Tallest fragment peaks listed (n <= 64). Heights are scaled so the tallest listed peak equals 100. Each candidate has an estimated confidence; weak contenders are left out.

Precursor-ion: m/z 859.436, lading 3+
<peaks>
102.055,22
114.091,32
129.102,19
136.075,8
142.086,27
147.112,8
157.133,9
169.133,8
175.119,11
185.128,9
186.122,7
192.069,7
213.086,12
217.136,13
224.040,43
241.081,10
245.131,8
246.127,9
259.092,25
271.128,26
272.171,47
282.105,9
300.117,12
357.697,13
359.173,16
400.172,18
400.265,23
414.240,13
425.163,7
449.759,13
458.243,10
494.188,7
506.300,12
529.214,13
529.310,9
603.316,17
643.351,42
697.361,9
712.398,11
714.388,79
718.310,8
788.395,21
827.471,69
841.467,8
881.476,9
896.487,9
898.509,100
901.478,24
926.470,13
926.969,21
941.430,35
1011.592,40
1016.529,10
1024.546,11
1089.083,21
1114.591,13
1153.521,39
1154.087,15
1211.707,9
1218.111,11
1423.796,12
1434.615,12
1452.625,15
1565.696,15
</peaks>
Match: [+42.0106]-VEEEQQRPDPDSLLALANEKPR
Certainty: very strong
Modifications: acetylation on the N-terminus
Bonds covered: 18 of 21
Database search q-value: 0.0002
Precursor neutral mass: 2575.286 Da
Interpreted peaks: 102.06 (imm E), 114.09 (a1), 142.09 (b1), 157.13 (int(LA-CO)), 175.12 (y1), 185.13 (int(LA)), 213.09 (int(PD)), 241.08 (int(EE-H2O)), 259.09 (int(EE)), 271.13 (b2), 272.17 (y2), 300.12 (int(PDS)), 357.70 (y6 2+), 400.17 (b3), 400.27 (y3), 414.24 (y7 2+), 425.16 (int(PDPD)), 449.76 (y8 2+), 506.30 (y9 2+), 529.21 (b4), 529.31 (y4), 643.35 (y5), 697.36 (y6-NH3), 712.40 (y13 2+), 714.39 (y6), 827.47 (y7), 881.48 (y8-NH3), 896.49 (y16 2+), 898.51 (y8), 941.43 (b7), 1011.59 (y9), 1024.55 (y18 2+), 1211.71 (y11), 1218.11 (y21 2+), 1423.80 (y13), 1434.62 (b12-H2O), 1452.63 (b12), 1565.70 (b13)

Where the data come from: Digested with trypsin. What were the spectra measured on? Q Exactive HF.